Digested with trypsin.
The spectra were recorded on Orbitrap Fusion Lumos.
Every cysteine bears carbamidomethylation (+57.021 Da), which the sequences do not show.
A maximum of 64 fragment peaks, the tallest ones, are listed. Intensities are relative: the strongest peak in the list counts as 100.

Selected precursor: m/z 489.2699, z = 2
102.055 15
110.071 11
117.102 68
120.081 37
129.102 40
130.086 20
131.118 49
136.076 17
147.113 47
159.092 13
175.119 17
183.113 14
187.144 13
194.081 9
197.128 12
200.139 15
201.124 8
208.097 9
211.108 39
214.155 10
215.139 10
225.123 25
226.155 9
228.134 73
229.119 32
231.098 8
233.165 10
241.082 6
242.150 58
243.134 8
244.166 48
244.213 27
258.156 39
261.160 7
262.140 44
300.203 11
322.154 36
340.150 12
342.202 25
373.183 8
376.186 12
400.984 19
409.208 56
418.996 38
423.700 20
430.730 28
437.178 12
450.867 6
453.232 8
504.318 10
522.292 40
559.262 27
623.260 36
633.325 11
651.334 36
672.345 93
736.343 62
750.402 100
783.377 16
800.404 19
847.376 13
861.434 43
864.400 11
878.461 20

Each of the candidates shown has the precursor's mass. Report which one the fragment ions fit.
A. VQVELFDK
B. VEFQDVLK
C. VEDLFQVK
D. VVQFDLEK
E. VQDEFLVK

Option A, VQVELFDK. Compare the matched b and y ions: 8 for A, 4 for B, 4 for C, 3 for D and 4 for E.

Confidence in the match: almost certain
Annotated peaks: 147.113 y1; 262.140 y2; 409.208 y3; 522.292 y4; 651.334 y5; 750.402 y6; 878.461 y7; 228.134 b2; 129.102 y1-H2O; 130.086 y1-NH3; 633.325 y5-H2O; 861.434 y7-NH3; 430.730 y7-H2O^2; 211.108 b2-NH3; 200.139 a2; 342.202 internal-VEL; 376.186 internal-LFD; 102.055 immonium E; 120.081 immonium F
Likely also present: IQLWDM[Oxidation]R (2+, m/z 489.25): 175.119 y1; 242.150 b2; 322.154 y2; 437.178 y3; 623.260 y4; 736.343 y5; 864.400 y6